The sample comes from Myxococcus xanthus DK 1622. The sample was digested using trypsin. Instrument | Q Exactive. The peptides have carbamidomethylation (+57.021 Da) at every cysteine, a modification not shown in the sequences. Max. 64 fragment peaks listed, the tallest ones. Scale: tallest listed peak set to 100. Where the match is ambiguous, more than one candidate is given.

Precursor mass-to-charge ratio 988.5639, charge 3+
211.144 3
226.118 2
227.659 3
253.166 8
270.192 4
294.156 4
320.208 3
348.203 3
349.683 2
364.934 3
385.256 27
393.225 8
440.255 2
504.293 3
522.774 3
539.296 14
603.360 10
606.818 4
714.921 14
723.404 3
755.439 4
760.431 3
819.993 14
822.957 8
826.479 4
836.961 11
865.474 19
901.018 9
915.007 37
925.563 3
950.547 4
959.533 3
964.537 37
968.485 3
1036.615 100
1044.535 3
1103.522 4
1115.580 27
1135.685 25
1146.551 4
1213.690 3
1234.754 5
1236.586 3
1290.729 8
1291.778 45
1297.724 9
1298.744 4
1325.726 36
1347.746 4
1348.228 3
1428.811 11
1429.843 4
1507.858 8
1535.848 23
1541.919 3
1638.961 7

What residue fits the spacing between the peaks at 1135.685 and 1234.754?
The gap is 99.069, which matches valine (V), residue mass 99.068.

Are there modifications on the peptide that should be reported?
The answer is no.

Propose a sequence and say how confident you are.
* LRPGDALYSAAPLPLHGVVPLAGVVDLPR (confidence 0.99)

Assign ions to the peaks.
internal-PL at 211.144, b2-17 at 253.166, b2 at 270.192, internal-HGV at 294.156, internal-PLH at 348.203, y3 at 385.256, internal-HGVV at 393.225, internal-PLHGV at 504.293, b10^2 at 522.774, b5 at 539.296, internal-PLHGVV at 603.360, b12^2 at 606.818, y14^2 at 714.921, b7 at 723.404, y7 at 755.439, y16^2 at 819.993, y8 at 826.479, b16^2 at 836.961, b17^2 at 865.474, b18^2 at 915.007, b19^2 at 964.537, y10 at 1036.615, b10 at 1044.535, b11 at 1115.580, y11 at 1135.685, y12 at 1234.754, y26-17^2 at 1290.729, y13 at 1291.778, a13 at 1297.724, b13 at 1325.726, y27^2 at 1347.746, y14 at 1428.811, a15 at 1507.858, b15 at 1535.848, y15 at 1541.919, y16 at 1638.961